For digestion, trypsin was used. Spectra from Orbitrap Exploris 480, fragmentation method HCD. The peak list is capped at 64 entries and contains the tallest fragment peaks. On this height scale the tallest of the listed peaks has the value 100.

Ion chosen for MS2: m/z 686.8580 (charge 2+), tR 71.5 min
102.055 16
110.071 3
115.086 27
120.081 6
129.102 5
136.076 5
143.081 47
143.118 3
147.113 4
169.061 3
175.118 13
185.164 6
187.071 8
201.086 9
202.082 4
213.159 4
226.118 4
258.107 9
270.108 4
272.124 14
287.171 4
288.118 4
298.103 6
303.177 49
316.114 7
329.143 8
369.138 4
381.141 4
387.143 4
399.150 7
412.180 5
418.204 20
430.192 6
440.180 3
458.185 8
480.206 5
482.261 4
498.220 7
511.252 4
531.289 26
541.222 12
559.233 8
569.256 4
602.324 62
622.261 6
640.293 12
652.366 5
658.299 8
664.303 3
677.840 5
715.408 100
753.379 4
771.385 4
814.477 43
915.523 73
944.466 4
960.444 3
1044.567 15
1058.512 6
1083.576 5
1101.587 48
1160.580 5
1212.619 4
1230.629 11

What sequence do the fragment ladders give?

Neutral precursor mass: 1371.701 Da, from m/z 686.8580 at charge 2+.

y ions read from the C-terminal end; the starting point is water plus a proton (19.018):
y1 175.118: +156.100 = R
y2 303.177: +128.059 = Q
y3 418.204: +115.027 = D
y4 531.289: +113.085 = L/I
y5 602.324: +71.035 = A
y6 715.408: +113.084 = L/I
y7 814.477: +99.069 = V
y8 915.523: +101.046 = T
y9 1044.567: +129.044 = E
y10 1101.587: +57.020 = G
y11 1230.629: +129.042 = E
Subtract the last y ion from the whole peptide (MH+): 142.08 = possibly A + A

Reading from the N-terminal end, the b series starts at a proton (1.007):
b2 143.081: +142.074 = possibly A + A
b3 272.124: +129.043 = E
b4 329.143: +57.019 = G
b5 458.185: +129.042 = E
b6 559.233: +101.048 = T
b7 658.299: +99.066 = V
b8 771.385: +113.086 = L/I

Reading, N- to C-terminus: [142.074]EGETVLALDQR (unresolved stretches are given as masses). L = Leu or Ile.

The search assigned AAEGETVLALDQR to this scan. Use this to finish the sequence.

- AA: calculated 142.074, observed 142.074
Calculated mass 1371.699 Da; observed 1371.701 Da.

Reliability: 99%
Fragment assignments: 102.055 -> imm. E, 115.086 -> a2, 143.081 -> b2, 169.061 -> internal EG-H2O, 175.118 -> y1, 185.164 -> internal VL-CO, 187.071 -> internal EG, 201.086 -> internal AE, 213.159 -> internal VL, 258.107 -> internal AEG, 270.108 -> internal GET-H2O, 272.124 -> b3, 288.118 -> internal GET, 298.103 -> internal EGE-H2O, 303.177 -> y2, 316.114 -> internal EGE, 329.143 -> b4, 418.204 -> y3, 430.192 -> a5, 440.180 -> b5-H2O, 458.185 -> b5, 531.289 -> y4, 541.222 -> b6-H2O, 559.233 -> b6, 602.324 -> y5, 640.293 -> b7-H2O, 658.299 -> b7, 715.408 -> y6, 753.379 -> b8-H2O, 771.385 -> b8, 814.477 -> y7, 915.523 -> y8, 1044.567 -> y9, 1083.576 -> y10-H2O, 1101.587 -> y10, 1212.619 -> y11-H2O, 1230.629 -> y11
Probable second peptide in the scan: SGGLNEYGIATYK/2 at m/z 686.84, with 147.113 -> y1, 202.082 -> b3, 482.261 -> y4, 652.366 -> y6, 944.466 -> y8, 1058.512 -> y9